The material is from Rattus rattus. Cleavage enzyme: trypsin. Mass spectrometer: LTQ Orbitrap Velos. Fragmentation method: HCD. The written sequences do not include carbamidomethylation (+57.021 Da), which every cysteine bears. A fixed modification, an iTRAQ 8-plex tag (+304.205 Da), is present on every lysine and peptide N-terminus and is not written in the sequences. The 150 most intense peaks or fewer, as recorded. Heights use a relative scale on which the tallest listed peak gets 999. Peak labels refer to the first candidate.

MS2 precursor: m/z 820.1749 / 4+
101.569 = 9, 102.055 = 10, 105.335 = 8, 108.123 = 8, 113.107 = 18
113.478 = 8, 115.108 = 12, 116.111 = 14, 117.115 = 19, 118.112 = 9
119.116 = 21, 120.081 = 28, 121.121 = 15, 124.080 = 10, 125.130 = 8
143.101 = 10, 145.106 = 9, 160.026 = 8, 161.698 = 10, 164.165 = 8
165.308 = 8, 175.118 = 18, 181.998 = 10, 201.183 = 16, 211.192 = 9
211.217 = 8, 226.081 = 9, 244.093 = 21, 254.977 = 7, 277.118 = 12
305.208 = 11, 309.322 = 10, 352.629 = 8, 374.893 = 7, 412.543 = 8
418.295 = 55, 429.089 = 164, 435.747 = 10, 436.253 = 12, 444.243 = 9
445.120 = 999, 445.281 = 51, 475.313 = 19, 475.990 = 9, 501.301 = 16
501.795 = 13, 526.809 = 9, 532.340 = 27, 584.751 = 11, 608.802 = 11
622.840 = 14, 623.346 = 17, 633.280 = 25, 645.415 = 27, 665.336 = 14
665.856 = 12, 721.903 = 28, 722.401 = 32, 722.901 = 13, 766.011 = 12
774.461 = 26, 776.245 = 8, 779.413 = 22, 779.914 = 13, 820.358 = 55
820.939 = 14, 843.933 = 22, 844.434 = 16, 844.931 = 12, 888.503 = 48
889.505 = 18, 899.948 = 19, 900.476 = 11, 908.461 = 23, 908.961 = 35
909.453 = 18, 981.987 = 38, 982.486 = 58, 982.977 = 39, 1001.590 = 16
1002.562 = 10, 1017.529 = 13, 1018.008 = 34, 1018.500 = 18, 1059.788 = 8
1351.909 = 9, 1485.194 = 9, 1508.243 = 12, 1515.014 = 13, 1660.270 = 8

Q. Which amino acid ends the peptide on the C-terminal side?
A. Residue: arginine (R).

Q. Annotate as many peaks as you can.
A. 102.055 Imm-E | 113.107 reporter ion | 115.108 reporter ion | 116.111 reporter ion | 117.115 reporter ion | 118.112 reporter ion | 119.116 reporter ion | 121.121 reporter ion | 175.118 y1 | 305.208 intact tag | 418.295 b1 | 475.313 b2 | 532.340 b3 | 608.802 y10++ | 633.280 y5 | 645.415 b4 | 665.336 y11++ | 721.903 y12++ | 722.401 y12++ 13C | 722.901 y12++ 13C2 | 774.461 b5 | 779.413 y13++ | 779.914 y13++ 13C | 843.933 y14++ | 844.434 y14++ 13C | 844.931 y14++ 13C2 | 888.503 b6 | 889.505 b6 13C | 899.948 y15-NH3++ | 908.461 y15++ | 908.961 y15++ 13C | 909.453 y15++ 13C2 | 981.987 y16++ | 982.486 y16++ 13C | 982.977 y16++ 13C2 | 1001.590 b7 | 1017.529 y17++

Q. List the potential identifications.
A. IGGLENLNEAFEEDIIQSVLRPSNCR (0.99)

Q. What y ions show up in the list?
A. y1, y5, y10, y11, y12, y13, y14, y15, y16 and y17.

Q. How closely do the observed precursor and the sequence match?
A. Referenced to the computed m/z of 820.1752, the error is -0.3 ppm.

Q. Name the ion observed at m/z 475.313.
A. The ion b2 gives the peak at m/z 475.313; it corresponds to the first 2 residues (IG), charge 1+.

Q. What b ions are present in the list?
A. b1, b2, b3, b4, b5, b6 and b7.